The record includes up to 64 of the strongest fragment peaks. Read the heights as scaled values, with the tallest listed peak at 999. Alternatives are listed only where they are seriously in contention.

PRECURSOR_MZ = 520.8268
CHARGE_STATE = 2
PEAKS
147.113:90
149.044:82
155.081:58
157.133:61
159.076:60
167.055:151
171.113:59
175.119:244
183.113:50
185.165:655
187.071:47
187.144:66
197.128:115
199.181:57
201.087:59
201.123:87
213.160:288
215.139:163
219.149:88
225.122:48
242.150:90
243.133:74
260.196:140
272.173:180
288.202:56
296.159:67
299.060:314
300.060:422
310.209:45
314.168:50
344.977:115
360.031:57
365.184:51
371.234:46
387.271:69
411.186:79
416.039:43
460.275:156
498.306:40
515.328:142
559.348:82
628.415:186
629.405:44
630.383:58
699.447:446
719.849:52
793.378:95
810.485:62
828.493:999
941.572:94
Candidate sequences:
#1 VLEALQVLR | 99%
PTMs: none
Elemental formula: C47H85N13O13
Calculated mass: 1039.6390 Da
Error: +0.1 ppm
Explained intensity: 56%
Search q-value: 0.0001
Protein: WD repeat-containing protein 26 (WDR26, Q9H7D7)
Order not fixed by the main ion series: none
Explained peaks: 175.119: y1 | 288.202: y2 | 387.271: y3 | 515.328: y4 | 628.415: y5 | 699.447: y6 | 828.493: y7 | 941.572: y8 | 213.160: b2 | 498.306: y4-NH3 | 810.485: y7-H2O | 185.165: a2 | 201.087: internal EA | 215.139: internal LE-CO | 225.122: internal LE-H2O | 242.150: internal LQ | 243.133: internal LE | 296.159: internal LEA-H2O | 314.168: internal LEA

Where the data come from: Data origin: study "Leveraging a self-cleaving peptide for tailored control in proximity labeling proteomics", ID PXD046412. Taxon: Homo sapiens. The sample: material: cells; extract: streptavidin pull-down of biotinylated proteins. The proteins were cleaved with trypsin. The measurements were made on Q Exactive HF. Fragment peaks have been charge-reduced to 1+ wherever their charge could be determined.